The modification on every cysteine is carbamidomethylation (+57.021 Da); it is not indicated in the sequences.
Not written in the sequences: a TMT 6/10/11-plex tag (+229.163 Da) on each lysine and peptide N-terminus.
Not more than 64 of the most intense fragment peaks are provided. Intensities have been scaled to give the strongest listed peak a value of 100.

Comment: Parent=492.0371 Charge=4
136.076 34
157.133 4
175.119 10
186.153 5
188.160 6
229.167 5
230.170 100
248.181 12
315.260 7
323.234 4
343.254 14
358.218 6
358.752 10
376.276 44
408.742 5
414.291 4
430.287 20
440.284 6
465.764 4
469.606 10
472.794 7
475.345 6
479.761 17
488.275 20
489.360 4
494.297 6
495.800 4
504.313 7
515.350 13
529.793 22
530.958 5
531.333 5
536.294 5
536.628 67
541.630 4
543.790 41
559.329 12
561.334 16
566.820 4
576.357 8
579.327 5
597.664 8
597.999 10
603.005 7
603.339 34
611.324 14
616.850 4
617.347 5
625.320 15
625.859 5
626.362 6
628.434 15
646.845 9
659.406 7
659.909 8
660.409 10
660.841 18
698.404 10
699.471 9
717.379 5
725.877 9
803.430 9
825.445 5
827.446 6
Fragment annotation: 230.17 = tag ion, 376.28 = y1, 543.79 = b7++, 136.08 = Y immonium, 430.29 = b2, 660.84 = b9++, 479.76 = b6++, 561.33 = y7++, 625.32 = b8++, 628.43 = y3-NH3, 343.25 = b1, 515.35 = y2-NH3, 559.33 = b3, 469.61 = y9+++, 358.75 = y4++, 698.40 = b4-NH3, 803.43 = y11-NH3++, 699.47 = y4-NH3, 315.26 = a1, 504.31 = y6++, 358.22 = b4++, 626.36 = y8++ M+1, 827.45 = b5-NH3, 440.28 = y5++, 531.33 = a3, 617.35 = y8-NH3++, 625.86 = y8++, 717.38 = b10++, 541.63 = y11+++, 616.85 = y8-H2O++, 495.80 = y6-NH3++, 323.23 = y3++
Top hit: LSERENQYALRK 99%
Elemental formula: C80[13C]8H147N23[15N]2O25; Explained intensity: 59%; Bond coverage: 11 of 11; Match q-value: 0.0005; Organism: Homo sapiens; Order not fixed by the main ion series: none

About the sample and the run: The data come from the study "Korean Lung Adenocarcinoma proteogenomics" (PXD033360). The sample under study is from Homo sapiens. The sample: material: lung tissue; clinical group: never-smoker lung adenocarcinoma without EGFR or ALK alteration; extract: tryptic peptides, high-pH reversed-phase fraction, global proteome; fraction: 2. Digest: trypsin. Instrument and fragmentation method: Q Exactive, HCD.